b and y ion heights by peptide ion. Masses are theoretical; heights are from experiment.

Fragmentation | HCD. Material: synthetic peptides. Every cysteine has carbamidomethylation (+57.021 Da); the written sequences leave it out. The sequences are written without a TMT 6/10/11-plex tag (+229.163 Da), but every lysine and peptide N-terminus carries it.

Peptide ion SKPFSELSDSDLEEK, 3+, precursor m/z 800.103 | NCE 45
317.202 51 b1
337.734 41 b2++
376.276 100 y1
386.260 28 b3++
459.794 40 b4++
503.310 56 b5++
505.318 77 y2
567.832 95 b6++
624.374 20 b7++
634.361 52 y3
667.890 7 b8++
674.460 41 b2
725.403 29 b9++
747.445 43 y4
826.433 16 b11++
862.472 10 y5
918.581 5 b4
949.504 32 y6
1005.613 7 b5
1064.531 7 y7
1134.656 15 b6
1151.563 8 y8
1264.647 3 y9

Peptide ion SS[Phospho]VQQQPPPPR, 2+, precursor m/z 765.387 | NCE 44
175.119 28 y1
272.172 12 y2
317.202 37 b1
369.224 32 y3
466.277 37 y4
563.330 100 y5
691.389 7 y6
711.328 11 b4
819.447 9 y7
947.506 14 y8
967.445 7 b6
1046.574 14 y9

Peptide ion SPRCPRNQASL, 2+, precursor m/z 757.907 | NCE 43
132.102 5 y1
219.134 22 y2
317.202 100 b1
492.274 30 b6++
549.295 30 b7++
570.356 11 b3
599.809 43 y10++
613.325 16 b8++
648.843 14 b9++
692.359 38 b10++
785.426 49 y7
827.440 11 b5
945.457 24 y8

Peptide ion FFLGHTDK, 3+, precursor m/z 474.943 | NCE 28
296.679 2 y3++
365.208 27 y4++
376.276 29 y1
377.239 5 b1
393.719 6 y5++
416.239 41 b5++
450.261 3 y6++
466.763 26 b6++
491.303 53 y2
523.795 2 y7++
524.307 22 b2
592.350 100 y3
637.391 17 b3
694.413 97 b4
729.409 3 y4
786.431 4 y5
831.471 3 b5

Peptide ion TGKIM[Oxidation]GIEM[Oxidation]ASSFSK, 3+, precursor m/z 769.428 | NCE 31
376.276 40 y1
429.794 20 b4++
463.308 60 y2
503.312 20 b5++
588.365 40 b7++
610.376 60 y3
652.886 80 b8++
697.408 80 y4
761.922 40 b10++
784.440 100 y5
805.438 20 b11++
848.954 20 b12++
855.477 60 y6
1002.513 20 y7
1131.555 20 y8

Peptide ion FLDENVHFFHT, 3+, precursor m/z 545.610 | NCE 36
120.066 13 y1
257.124 25 y2
344.664 8 y5++
377.239 34 b1
404.193 10 y3
490.323 25 b2
542.785 17 b7++
551.261 10 y4
605.350 100 b3
616.319 4 b8++
688.320 10 y5
734.392 61 b4
848.435 83 b5
947.504 51 b6

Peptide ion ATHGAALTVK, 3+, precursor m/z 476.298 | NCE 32
270.161 19 b3++
298.671 62 b4++
334.190 100 b5++
369.708 100 b6++
376.276 47 y1
402.255 6 b2
426.250 9 b7++
475.344 36 y2
476.774 7 b8++
539.314 5 b3
576.392 64 y3
596.335 4 b4
667.372 4 b5
689.476 20 y4
738.410 10 b6
760.513 13 y5
831.550 2 y6
851.494 2 b7
888.572 3 y7

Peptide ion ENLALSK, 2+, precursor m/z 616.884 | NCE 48
359.213 76 b1
376.276 35 y1
463.308 50 y2
473.256 100 b2
576.392 24 y3
586.340 60 b3
647.429 20 y4
657.377 57 b4
760.513 6 y5
770.461 13 b5
857.493 3 b6
874.556 4 y6

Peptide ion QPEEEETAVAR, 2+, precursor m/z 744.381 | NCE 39
175.119 30 y1
246.156 5 y2
345.224 4 y3
358.229 100 b1
416.262 4 y4
455.282 2 b2
517.309 17 y5
565.770 3 y10++
584.324 7 b3
646.352 8 y6
713.367 11 b4
775.394 11 y7
842.409 10 b5
904.437 9 y8
971.452 7 b6
1033.480 4 y9
1072.500 5 b7
1130.532 63 y10
1143.537 8 b8
1242.605 4 b9
1313.642 4 b10

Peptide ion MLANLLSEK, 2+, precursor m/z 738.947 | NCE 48
361.211 100 b1
376.276 29 y1
474.295 47 b2
505.318 9 y2
545.332 35 b3
592.350 20 y3
659.375 51 b4
705.434 9 y4
772.459 13 b5
818.518 3 y5
885.543 3 b6
932.561 2 y6
972.575 1 b7
1003.599 2 y7